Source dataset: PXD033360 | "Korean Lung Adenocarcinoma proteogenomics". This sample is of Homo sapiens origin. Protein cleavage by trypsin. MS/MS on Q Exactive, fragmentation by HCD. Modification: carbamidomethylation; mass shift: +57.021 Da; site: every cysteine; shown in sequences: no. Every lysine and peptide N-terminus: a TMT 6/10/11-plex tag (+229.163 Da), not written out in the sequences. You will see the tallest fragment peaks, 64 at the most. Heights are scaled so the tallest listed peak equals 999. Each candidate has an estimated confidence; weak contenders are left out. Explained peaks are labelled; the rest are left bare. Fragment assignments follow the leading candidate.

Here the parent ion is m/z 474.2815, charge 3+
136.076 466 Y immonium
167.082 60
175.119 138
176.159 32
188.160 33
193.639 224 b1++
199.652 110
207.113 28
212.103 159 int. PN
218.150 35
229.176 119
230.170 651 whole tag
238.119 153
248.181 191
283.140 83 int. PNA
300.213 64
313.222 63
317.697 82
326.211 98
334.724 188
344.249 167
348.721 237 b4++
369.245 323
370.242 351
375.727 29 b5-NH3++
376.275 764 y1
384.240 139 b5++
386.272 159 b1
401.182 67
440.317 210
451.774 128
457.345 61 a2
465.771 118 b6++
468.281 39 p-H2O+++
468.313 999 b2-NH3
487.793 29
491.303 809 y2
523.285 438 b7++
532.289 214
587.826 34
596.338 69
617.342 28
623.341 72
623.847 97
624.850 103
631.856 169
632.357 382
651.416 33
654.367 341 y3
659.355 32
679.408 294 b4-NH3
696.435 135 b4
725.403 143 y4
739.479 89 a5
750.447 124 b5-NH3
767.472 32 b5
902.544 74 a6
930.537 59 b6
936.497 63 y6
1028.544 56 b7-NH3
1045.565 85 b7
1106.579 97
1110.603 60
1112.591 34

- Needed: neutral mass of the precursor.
  1419.823 Da, i.e. (m/z − 1.00728) × 3.

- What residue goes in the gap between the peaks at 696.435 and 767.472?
  The peaks are 71.037 apart, matching alanine (A) with residue mass 71.037.

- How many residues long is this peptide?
  Length: 8 residues.

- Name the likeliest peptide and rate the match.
  - RVPNAYDK (prob. 99%)

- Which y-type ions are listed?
  y1, y2, y3, y4 and y6.

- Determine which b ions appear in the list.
  b1, b4, b5, b6 and b7.

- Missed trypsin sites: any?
  Number missed: 1, directly after R1.